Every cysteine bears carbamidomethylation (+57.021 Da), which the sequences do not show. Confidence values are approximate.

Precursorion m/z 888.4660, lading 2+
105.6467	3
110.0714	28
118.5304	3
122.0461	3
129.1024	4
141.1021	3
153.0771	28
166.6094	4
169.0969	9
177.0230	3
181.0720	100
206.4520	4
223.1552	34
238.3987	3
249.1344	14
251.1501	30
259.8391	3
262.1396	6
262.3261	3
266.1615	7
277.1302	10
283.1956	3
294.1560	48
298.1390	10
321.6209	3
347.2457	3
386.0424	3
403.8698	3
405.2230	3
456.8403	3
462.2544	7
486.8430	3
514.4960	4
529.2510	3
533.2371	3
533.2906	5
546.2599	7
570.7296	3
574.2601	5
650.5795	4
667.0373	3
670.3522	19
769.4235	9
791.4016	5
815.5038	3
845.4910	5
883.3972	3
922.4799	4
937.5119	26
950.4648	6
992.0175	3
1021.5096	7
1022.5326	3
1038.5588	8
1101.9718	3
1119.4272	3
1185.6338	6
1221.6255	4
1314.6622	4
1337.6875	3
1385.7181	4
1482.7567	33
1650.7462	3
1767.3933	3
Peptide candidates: {"[+43.0058]-HLPAEFTPAVHASLDK": "near certain"}
Modifications: carbamylation on the N-terminus
Molecular formula: C80H122N22O24
Theoretical neutral mass: 1774.9002 Da
Error: +9.7 ppm
Cleavages seen: 11 of 15
Protein: Hemoglobin subunit alpha (HBA1, P69905)
Position in protein: 113-128
Taxon: Homo sapiens
Neutral mass: 1774.917 Da
Peak labels:
105.6467	3 none
110.0714	28 immonium H
118.5304	3 none
122.0461	3 none
129.1024	4 y1-H2O
141.1021	3 int PA-CO
153.0771	28 a1
166.6094	4 none
169.0969	9 int PA
177.0230	3 none
181.0720	100 b1
206.4520	4 none
223.1552	34 none
238.3987	3 none
249.1344	14 none
251.1501	30 none
259.8391	3 none
262.1396	6 y2
262.3261	3 none
266.1615	7 a2
277.1302	10 none
283.1956	3 none
294.1560	48 b2
298.1390	10 int PAE
321.6209	3 none
347.2457	3 none
386.0424	3 none
403.8698	3 none
405.2230	3 int PAVH
456.8403	3 none
462.2544	7 none
486.8430	3 none
514.4960	4 none
529.2510	3 none
533.2371	3 none
533.2906	5 y5
546.2599	7 int PAEFT
570.7296	3 none
574.2601	5 none
650.5795	4 none
667.0373	3 none
670.3522	19 y6
769.4235	9 y7
791.4016	5 none
815.5038	3 none
845.4910	5 none
883.3972	3 none
922.4799	4 none
937.5119	26 y9
950.4648	6 none
992.0175	3 none
1021.5096	7 none
1022.5326	3 none
1038.5588	8 y10
1101.9718	3 none
1119.4272	3 none
1185.6338	6 y11
1221.6255	4 none
1314.6622	4 b12
1337.6875	3 none
1385.7181	4 y13
1482.7567	33 y14
1650.7462	3 none
1767.3933	3 none

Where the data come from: The biological source of the sample is Homo sapiens. Sample details: clinical group: histologically normal; time: adult; material: lung; extract: basic reversed-phase peptide fractionation; method: basic reversed-phase fractionation, LTQ Orbitrap Velos; fraction: 22. Fragmentation | HCD.